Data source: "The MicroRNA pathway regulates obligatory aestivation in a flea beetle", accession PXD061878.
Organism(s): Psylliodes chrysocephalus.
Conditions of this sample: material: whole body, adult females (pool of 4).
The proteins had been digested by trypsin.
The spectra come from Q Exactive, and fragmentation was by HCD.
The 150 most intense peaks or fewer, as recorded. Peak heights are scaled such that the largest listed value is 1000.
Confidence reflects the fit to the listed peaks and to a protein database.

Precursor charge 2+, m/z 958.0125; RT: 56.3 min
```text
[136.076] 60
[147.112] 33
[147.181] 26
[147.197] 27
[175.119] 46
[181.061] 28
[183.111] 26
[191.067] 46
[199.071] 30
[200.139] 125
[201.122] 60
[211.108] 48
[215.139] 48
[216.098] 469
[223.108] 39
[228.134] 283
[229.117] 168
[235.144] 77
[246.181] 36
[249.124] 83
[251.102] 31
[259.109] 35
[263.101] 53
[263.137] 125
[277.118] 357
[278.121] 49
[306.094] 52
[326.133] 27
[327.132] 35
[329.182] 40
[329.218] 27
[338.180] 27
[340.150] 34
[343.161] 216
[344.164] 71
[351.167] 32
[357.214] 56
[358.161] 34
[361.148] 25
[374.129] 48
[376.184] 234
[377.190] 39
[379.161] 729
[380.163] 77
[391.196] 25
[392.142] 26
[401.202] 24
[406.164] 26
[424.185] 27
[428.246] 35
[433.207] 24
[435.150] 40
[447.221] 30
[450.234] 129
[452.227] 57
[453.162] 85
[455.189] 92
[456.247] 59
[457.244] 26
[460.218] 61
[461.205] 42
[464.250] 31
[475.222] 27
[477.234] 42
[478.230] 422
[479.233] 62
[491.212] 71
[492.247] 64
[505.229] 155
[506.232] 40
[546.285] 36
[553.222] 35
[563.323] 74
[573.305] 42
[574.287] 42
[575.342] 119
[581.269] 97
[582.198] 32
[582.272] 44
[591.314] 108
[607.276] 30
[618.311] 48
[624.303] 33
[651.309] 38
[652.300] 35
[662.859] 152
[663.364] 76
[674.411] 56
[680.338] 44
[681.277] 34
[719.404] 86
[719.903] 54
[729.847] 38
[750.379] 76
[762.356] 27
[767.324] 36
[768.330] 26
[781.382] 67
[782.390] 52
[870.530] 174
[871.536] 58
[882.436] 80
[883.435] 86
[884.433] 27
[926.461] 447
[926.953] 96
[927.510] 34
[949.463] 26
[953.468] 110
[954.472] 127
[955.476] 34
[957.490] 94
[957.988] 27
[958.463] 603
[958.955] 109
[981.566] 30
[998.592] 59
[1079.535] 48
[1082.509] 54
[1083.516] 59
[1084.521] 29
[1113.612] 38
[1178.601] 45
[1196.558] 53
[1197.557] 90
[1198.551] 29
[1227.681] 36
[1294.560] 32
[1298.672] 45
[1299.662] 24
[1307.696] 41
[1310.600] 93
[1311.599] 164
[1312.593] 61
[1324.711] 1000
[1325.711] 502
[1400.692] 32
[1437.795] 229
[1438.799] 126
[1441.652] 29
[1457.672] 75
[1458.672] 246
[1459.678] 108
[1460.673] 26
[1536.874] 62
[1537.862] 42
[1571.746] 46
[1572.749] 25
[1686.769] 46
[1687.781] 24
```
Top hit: SQYVLPNDQPVVSLEVK 99%
Calculated mass: 1914.0098 Da | Error: +0.3 ppm | Matched intensity: 46% | Bonds covered: 11 of 16 | Source protein: Dipeptidyl peptidase 3 (PSYICH_LOCUS7963, A0A9P0CVY9) | Protein positions: 8-24 | Measured neutral mass: 1914.010 Da | Residues whose order the peaks leave open: S1-Q2, P6-N7, P10-V11, S13-E15
Peaks accounted for: 1324.711 [y_12] | 379.161 [b_3] | 1325.711 [y_12 M+1] | 216.098 [b_2] | 478.230 [b_4] | 1437.795 [y_13] | 870.530 [y_8] | 229.117 [int EV] | 662.859 [y_12 2+] | 450.234 [a_4] | 1438.799 [y_13 M+1] | 263.137 [int YV] | 575.342 [y_5] | 591.314 [b_5] | 455.189 [int PNDQ] | 719.404 [y_13 2+] | 235.144 [int YV-CO] | 380.163 [b_3 M+1] | 663.364 [y_12 2+ M+1] | 563.323 [a_5] | 1536.874 [y_14] | 479.233 [b_4 M+1] | 460.218 [b_4-H2O] | 136.076 [imm Y] | 201.122 [int SL] | 998.592 [y_9] | 871.536 [y_8 M+1] | 357.214 [y_3-H2O] | 674.411 [y_6] | 719.903 [y_13 2+ M+1] | 211.108 [int EV-H2O] | 461.205 [b_4-NH3] | 573.305 [b_5-H2O] | 574.287 [b_5-NH3] | 1307.696 [y_12-NH3] | 1113.612 [y_10] | 651.309 [int PNDQPV] | 246.181 [y_2] | 327.132 [int PND] | 147.112 [y_1] | 351.167 [a_3] | 199.071 [b_2-NH3] | 981.566 [y_9-NH3] | 183.111 [int SL-H2O] | 361.148 [b_3-H2O] | 391.196 [int QYV]
Probable second peptide in the scan: NLDLFNNEATTVENYR (2+, m/z 956.96): 175.119 [y_1] | 228.134 [b_2] | 338.180 [y_2] | 343.161 [b_3] | 452.227 [y_3] | 456.247 [b_4] | 581.269 [y_4] | 680.338 [y_5] | 781.382 [y_6] | 882.436 [y_7] | 953.468 [y_8] | 1082.509 [y_9] | 1196.558 [y_10] | 1310.600 [y_11] | 1457.672 [y_12]